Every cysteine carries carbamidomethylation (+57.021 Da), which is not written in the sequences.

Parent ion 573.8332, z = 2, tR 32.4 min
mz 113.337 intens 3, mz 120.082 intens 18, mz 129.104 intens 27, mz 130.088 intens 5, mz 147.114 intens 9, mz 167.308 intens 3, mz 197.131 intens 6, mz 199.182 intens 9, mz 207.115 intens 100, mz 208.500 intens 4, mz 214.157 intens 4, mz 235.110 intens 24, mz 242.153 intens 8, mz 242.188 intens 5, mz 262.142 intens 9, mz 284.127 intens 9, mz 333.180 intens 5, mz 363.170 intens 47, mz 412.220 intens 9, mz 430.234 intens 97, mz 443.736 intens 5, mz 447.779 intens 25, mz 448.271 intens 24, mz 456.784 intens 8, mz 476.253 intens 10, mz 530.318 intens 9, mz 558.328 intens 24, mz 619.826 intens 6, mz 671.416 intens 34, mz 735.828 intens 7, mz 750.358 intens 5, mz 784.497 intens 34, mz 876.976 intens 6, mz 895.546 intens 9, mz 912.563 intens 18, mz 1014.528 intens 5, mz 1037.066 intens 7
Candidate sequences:
#1 SFQILKPADK	high
Modifications: none | Cleavages seen: 9 of 9 | Source protein: Serine/threonine-protein phosphatase PP1-alpha catalytic subunit (PPP1CA, P62136) | Residues: 292-301 | Protein's organism: Homo sapiens
Annotation: 147.114 is y1 | 262.142 is y2 | 333.180 is y3 | 430.234 is y4 | 558.328 is y5 | 671.416 is y6 | 784.497 is y7 | 912.563 is y8 | 456.784 is y8++ | 530.318 is y9++ | 235.110 is b2 | 363.170 is b3 | 476.253 is b4 | 129.104 is y1-H2O | 130.088 is y1-NH3 | 412.220 is y4-H2O | 447.779 is y8-H2O++ | 448.271 is y8-NH3++ | 207.115 is a2 | 214.157 is internal QI-CO | 242.153 is internal QI | 242.188 is internal LK | 284.127 is internal PAD | 120.082 is imm F

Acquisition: The sample analysed here came from Homo sapiens. Peptides were fragmented with HCD.